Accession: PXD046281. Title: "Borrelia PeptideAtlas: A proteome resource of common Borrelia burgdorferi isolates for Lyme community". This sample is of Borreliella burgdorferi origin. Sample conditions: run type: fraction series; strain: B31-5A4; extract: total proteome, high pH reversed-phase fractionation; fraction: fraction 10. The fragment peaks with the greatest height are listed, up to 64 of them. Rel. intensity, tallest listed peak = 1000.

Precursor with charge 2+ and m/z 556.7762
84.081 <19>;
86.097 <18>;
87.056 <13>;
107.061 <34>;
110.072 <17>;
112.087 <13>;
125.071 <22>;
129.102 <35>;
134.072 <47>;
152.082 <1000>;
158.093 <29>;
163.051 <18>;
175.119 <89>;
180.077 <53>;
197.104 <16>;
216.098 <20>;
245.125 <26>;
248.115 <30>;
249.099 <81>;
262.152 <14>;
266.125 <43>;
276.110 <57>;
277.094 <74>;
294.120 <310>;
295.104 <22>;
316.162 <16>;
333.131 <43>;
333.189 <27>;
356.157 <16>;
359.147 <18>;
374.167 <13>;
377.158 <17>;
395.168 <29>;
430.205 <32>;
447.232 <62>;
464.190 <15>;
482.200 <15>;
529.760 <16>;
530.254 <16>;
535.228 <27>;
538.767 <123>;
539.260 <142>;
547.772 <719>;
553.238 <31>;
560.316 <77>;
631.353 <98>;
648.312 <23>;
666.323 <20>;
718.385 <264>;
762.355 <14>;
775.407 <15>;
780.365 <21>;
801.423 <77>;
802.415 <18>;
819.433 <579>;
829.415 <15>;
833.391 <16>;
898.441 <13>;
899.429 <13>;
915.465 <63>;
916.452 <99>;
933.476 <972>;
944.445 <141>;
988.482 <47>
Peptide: [+42.0106]-HNTSAINASR - 99%
Calculated mass: 1111.5370 Da
Intensity explained: 84%
Backbone bonds with an ion: 9 of 9
Annotation:
imm. L/I 86.10
imm. N 87.06
imm. H 110.07
imm. R-NH3 112.09
a1 152.08
y1-NH3 158.09
y1 175.12
b1 180.08
internal NT 216.10
y2-NH3 245.13
y2 262.15
a2 266.13
b2-H2O 276.11
b2-NH3 277.09
b2 294.12
y3-NH3 316.16
y3 333.19
internal NTSA 374.17
b3-H2O 377.16
b3 395.17
y4-NH3 430.21
y4 447.23
b4-H2O 464.19
b4 482.20
b5-H2O 535.23
p-H2O++ 547.77
b5 553.24
y5 560.32
y6 631.35
b6-H2O 648.31
b6 666.32
y7 718.39
b7-H2O 762.36
b7 780.37
y8-H2O 801.42
y8-NH3 802.42
y8 819.43
b8-H2O 833.39
y9-H2O 915.47
y9-NH3 916.45
y9 933.48